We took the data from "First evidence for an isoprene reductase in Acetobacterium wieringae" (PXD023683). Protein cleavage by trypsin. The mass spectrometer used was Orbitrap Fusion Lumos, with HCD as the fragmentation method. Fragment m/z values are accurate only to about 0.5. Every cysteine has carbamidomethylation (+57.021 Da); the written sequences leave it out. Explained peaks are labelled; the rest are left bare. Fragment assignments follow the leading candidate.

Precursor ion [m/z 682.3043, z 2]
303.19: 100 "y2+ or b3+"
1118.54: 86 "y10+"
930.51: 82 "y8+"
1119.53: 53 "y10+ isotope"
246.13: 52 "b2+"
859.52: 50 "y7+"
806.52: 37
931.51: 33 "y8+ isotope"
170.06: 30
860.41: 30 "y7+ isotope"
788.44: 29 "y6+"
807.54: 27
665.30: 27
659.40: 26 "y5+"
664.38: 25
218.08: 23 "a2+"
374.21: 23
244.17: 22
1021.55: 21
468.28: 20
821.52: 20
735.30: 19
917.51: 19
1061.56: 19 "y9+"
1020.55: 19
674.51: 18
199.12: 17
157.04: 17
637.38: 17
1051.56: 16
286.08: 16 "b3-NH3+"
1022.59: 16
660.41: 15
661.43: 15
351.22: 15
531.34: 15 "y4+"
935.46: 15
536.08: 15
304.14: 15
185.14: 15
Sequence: NMGMAAEQIDQR
Confidence: 90%
Close rivals: none in contention
Chemical formula: C53H90N18O20S2
Theoretical neutral mass: 1362.6020 Da
Mass error: -5.8 ppm
Explained intensity: 54%
Backbone bonds with an ion: 7 of 11